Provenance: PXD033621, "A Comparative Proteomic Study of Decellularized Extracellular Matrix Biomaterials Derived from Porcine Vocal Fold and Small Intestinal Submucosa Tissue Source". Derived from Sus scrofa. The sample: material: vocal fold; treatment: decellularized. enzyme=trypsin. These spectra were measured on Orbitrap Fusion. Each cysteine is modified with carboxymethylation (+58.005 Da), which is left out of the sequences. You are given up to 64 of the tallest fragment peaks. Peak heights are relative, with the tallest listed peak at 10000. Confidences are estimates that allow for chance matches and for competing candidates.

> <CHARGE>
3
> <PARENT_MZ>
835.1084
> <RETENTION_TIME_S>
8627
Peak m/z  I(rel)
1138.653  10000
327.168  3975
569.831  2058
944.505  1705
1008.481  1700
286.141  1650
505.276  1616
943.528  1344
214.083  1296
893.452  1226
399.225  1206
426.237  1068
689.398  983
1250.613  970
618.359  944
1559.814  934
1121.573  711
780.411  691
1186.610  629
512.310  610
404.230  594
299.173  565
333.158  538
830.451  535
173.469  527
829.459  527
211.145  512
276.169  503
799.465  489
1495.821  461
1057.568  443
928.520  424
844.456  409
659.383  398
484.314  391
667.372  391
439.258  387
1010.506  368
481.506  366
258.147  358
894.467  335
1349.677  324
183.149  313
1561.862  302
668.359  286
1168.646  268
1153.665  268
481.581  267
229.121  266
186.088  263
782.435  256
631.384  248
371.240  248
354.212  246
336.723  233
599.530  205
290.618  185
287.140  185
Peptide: DGLLLFGQVPLVEIDGM(+15.99)ALTQTR as its M+1 isotope [highly likely]
Calculated monoisotopic mass: 2501.3200 Da | Intensity explained: 44% | Bond coverage: 16 of 22 | From protein: glutathione transferase (LOC100510917, A0A8D1U0W5) | Location: 47-69
Assigned peaks: {"276.169": "y2 +TR", "404.230": "y3 +Q", "505.276": "y4 +T", "618.359": "y5 +L", "689.398": "y6 +A", "893.452": "y8 +GM(+15.99)", "1008.481": "y9 +D", "1121.573": "y10 +I", "1250.613": "y11 +E", "1349.677": "y12 +V", "1559.814": "y14 +PL", "780.411": "y14(2+)", "286.141": "b3 +DGL", "399.225": "b4 +L", "512.310": "b5 +L", "659.383": "b6 +F", "844.456": "b8 +GQ", "943.528": "b9 +V", "1153.665": "b11 +PL", "829.459": "y8-CH4SO", "1057.568": "y10-CH4SO", "1186.610": "y11-CH4SO", "1495.821": "y14-CH4SO", "258.147": "a3", "484.314": "a5", "631.384": "a6", "333.158": "int. FGQ", "439.258": "int. PLVE", "667.372": "int. PLVEID"}